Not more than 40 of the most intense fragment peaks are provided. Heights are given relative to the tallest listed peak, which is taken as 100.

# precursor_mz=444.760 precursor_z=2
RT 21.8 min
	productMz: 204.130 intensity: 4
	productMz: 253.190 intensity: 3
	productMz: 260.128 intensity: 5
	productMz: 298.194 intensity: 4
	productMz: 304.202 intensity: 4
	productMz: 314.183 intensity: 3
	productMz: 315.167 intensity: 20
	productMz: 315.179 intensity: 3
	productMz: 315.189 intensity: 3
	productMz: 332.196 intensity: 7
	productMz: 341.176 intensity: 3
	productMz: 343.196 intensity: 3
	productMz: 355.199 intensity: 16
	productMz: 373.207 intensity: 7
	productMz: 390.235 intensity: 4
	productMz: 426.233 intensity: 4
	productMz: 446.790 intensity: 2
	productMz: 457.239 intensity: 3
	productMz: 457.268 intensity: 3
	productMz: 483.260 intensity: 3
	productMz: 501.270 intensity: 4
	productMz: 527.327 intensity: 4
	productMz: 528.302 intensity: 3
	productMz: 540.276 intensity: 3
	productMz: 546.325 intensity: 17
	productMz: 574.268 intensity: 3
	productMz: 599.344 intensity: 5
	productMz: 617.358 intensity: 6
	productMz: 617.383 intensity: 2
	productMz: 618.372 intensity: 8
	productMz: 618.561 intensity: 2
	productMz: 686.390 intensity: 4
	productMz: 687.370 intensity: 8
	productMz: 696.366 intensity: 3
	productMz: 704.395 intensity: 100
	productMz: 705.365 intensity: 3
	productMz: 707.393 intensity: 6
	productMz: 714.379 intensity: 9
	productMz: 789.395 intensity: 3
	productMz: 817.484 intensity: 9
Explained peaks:
204.130: y2 +GK
332.196: y3 +Q
546.325: y5 +TL
617.358: y6 +A
704.395: y7 +S
817.484: y8 +L
343.196: b4
314.183: y3-H2O
315.167: y3-NH3
599.344: y6-H2O
686.390: y7-H2O
687.370: y7-NH3
426.233: b5-H2O
373.207: int LSAT
What it could be:
- ALSATLQGK: confident
Molecular formula: C38H69N11O13
Source protein: TonB-dependent receptor (CCNA_03023, A0A0H3CAJ6)
Location: 603-611
Species: Caulobacter vibrioides
Neutral mass: 887.505 Da

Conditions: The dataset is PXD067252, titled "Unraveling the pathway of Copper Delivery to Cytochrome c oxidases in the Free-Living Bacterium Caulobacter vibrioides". The sample under study is from Caulobacter vibrioides NA1000. Sample conditions: strain: NA1000; material: whole cells. Peptides were generated by digestion with trypsin. Tandem mass spectra were obtained on timsTOF Pro.